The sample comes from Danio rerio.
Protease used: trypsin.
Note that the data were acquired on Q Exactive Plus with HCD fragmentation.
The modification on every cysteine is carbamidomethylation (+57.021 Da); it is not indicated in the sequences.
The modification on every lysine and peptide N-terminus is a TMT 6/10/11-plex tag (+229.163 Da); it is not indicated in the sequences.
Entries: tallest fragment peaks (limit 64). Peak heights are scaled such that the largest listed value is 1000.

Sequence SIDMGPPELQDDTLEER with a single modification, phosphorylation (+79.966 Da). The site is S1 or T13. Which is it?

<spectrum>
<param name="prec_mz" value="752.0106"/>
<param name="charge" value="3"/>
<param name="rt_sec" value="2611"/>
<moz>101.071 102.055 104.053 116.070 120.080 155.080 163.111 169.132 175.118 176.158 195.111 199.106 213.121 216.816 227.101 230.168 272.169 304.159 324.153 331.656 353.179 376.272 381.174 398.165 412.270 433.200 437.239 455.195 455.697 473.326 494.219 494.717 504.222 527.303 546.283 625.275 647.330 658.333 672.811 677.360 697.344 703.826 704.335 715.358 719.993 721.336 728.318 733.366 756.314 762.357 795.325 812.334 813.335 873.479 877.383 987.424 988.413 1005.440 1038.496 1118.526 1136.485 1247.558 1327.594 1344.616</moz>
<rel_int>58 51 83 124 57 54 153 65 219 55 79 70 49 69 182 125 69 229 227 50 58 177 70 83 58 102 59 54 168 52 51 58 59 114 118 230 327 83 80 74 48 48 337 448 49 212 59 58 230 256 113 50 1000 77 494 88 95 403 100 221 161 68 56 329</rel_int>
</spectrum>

The site is S1, that is, S(ph)IDMGPPELQDDTLEER. The signal assigned to b5 at 813.335, y7 at 877.383 and y8 at 1005.440 is compatible with S1 and not with T13.

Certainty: 99%
Annotated peaks: 175.118 [y1]; 304.159 [y2]; 433.200 [y3]; 546.283 [y4]; 647.330 [y5]; 762.357 [y6]; 877.383 [y7]; 1005.440 [y8]; 1118.526 [y9]; 1247.558 [y10]; 1344.616 [y11]; 672.811 [y11++]; 721.336 [y12++]; 625.275 [b3]; 756.314 [b4]; 813.335 [b5]; 1136.485 [b8]; 987.424 [y8-H2O]; 988.413 [y8-NH3]; 494.219 [y8-H2O++]; 1327.594 [y11-NH3]; 412.270 [b2-H3PO4]; 527.303 [b3-H3PO4]; 658.333 [b4-H3PO4]; 715.358 [b5-H3PO4]; 795.325 [b5-H2O]; 1038.496 [b8-H3PO4]; 728.318 [a4]; 155.080 [int(GP)]; 195.111 [int(PP)]; 199.106 [int(PE-CO)]; 227.101 [int(PE)]; 324.153 [int(PPE)]; 381.174 [int(GPPE)]; 437.239 [int(PPEL)]; 101.071 [Q immonium]; 102.055 [E immonium]; 104.053 [M immonium]; 230.168 [tag ion]; 494.717 [y8-H2O++ isotope]